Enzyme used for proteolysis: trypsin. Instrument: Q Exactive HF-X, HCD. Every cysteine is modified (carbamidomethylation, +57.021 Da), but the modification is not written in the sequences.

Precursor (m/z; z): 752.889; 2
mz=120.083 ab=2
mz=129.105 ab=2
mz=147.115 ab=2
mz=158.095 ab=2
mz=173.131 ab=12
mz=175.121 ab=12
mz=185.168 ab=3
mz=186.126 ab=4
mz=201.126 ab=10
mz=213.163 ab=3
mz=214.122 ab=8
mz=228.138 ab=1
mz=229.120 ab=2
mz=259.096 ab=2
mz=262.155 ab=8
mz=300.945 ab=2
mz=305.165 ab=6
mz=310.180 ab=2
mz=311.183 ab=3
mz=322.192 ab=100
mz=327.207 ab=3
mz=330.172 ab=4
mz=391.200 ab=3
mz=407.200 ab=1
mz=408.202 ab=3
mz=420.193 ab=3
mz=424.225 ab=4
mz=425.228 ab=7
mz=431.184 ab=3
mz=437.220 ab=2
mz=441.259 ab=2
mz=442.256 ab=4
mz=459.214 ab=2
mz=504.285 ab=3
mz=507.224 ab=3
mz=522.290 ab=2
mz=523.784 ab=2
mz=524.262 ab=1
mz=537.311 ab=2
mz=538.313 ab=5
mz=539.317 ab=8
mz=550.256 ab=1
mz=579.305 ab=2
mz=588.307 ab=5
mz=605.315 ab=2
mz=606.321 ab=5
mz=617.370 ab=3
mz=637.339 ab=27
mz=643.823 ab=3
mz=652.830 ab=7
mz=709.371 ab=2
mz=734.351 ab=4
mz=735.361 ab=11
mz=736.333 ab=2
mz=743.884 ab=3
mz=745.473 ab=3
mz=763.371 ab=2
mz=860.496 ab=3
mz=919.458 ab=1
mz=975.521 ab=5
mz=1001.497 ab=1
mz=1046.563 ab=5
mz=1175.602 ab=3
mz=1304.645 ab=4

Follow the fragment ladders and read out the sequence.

A precursor at m/z 752.889 with charge 2+ means a neutral mass of 1503.763 Da.

From the C-terminus, the y series, with water plus one proton (19.018) as its origin:
y1 175.121: +156.103 = R
y2 262.155: +87.034 = S
y3 391.200: +129.045 = E
y4 504.285: +113.085 = L/I
y5 617.370: +113.085 = L/I
y6 745.473: +128.103 = K
y7 860.496: +115.023 = D
y8 975.521: +115.025 = D
y9 1046.563: +71.042 = A
y10 1175.602: +129.039 = E
y11 1304.645: +129.043 = E
MH+ minus the last y ion: 200.13 = possibly L/I + S, or T + V (order not shown)

The b series is read from the N-terminus and starts from a proton (1.007):
b2 201.126: +200.119 = possibly L/I + S, or T + V (order not shown)
b3 330.172: +129.046 = E
b4 459.214: +129.042 = E
b? 1001.497: +542.283 = a gap, not read here

What the steps support is {200.119}EEADDKLLESR; they leave the rest open. I and L are not distinguished.

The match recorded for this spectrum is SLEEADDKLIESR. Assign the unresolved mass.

Gap 200.119 -> SL (200.116)
Whole peptide: calculated 1503.742 Da, measured 1503.763.

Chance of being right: 99%
Peak labels: y1-NH3 158.095, a2 173.131, y1 175.121, b2 201.126, y2 262.155, b3 330.172, y3 391.200, b4 459.214, y4 504.285, y9 2+ 523.784, y10-H2O 2+ 579.305, y10 2+ 588.307, y5 617.370, y11-H2O 2+ 643.823, y11 2+ 652.830, y12 2+ 709.371, prec-H2O 2+ 743.884, y6 745.473, y7 860.496, y8 975.521, b9 1001.497, y9 1046.563, y10 1175.602, y11 1304.645